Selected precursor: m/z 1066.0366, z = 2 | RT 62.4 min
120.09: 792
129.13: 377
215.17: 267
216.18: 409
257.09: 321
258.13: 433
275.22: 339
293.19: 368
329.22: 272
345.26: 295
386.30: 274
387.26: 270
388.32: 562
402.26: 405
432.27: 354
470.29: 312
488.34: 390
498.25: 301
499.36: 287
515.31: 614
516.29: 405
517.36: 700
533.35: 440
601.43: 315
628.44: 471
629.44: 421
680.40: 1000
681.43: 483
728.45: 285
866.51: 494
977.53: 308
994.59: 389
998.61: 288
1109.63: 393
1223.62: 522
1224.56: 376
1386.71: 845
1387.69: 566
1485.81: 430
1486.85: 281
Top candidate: LGFNTLVYNDQSVYEIQK, probability 99%
Modified residues: none
Elemental formula: C97H147N23O31
Theoretical neutral mass: 2130.0633 Da
Mass error: -2.2 ppm
Explained intensity: 63%
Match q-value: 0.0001
Order not shown by the fragments: L1-N4, S12-V13, Q17-K18
Assigned peaks: y5 (680.40), y11 (1386.71), imm(F) (120.09), y4 (517.36), b5-H2O (515.31), y11 isotope (1387.69), y3 (388.32), y10 (1223.62), y7 (866.51), y5 isotope (681.43), b6-H2O (628.44), b5 (533.35), y12 (1485.81), y9 (1109.63), y8 (994.59), y1-H2O (129.13), y10 isotope (1224.56), b4 (432.27), y2 (275.22), b7-NH3 (728.45), y12 isotope (1486.85)

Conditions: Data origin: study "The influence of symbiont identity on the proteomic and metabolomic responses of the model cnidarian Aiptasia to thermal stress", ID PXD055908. Biological source: Exaiptasia diaphana. Digestion of the proteins employed trypsin. Acquired on Orbitrap Fusion Lumos with HCD. Expect fragment mass errors of up to 0.5 m/z.